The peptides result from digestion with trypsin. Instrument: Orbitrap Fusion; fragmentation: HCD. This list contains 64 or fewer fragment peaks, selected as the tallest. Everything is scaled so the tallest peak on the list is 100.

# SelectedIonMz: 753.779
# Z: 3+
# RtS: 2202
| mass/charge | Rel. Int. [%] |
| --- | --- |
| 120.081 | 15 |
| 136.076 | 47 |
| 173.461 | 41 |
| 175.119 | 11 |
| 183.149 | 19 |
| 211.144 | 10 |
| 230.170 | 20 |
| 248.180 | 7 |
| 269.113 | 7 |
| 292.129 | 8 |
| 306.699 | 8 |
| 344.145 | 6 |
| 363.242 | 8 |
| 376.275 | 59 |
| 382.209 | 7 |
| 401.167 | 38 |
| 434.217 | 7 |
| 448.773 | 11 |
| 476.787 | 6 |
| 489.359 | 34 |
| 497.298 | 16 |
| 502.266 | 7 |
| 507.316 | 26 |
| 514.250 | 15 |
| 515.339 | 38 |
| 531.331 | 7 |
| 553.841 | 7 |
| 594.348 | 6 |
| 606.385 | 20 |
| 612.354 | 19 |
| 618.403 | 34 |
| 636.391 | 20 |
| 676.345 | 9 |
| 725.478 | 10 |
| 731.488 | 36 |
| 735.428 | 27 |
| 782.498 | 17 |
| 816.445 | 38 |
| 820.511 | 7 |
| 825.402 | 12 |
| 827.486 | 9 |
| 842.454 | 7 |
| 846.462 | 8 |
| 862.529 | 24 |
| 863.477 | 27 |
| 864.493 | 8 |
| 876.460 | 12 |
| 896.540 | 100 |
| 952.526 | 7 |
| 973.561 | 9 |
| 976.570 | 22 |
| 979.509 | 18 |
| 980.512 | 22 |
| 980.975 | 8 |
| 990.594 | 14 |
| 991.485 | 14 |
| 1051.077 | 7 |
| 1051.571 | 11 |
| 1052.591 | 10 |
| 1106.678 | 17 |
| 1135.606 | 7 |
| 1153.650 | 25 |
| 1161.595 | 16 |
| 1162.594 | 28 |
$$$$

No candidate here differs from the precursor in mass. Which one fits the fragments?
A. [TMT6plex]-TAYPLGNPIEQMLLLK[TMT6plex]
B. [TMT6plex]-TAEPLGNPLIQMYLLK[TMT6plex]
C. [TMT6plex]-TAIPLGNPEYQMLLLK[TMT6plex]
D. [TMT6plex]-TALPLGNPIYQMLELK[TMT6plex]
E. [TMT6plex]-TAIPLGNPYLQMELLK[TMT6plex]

D. Matched ions (b and y): 2 for A, 4 for B, 6 for C, 12 for D and 9 for E.

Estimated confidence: high
Peaks accounted for:
b7 896.54
y1 376.28
imm. Y 136.08
b3 515.34
y4 731.49
y3 618.40
y2 489.36
y7 1153.65
y5 862.53
b8-NH3 976.57
tag ion 230.17
int LP-CO 183.15
b9 1106.68
b6 782.50
y6 990.59
int LP 211.14
b5 725.48
y6-NH3 973.56
int YQ 292.13
y13-NH3²⁺ 864.49
int PLGN 382.21
int PIYQ 502.27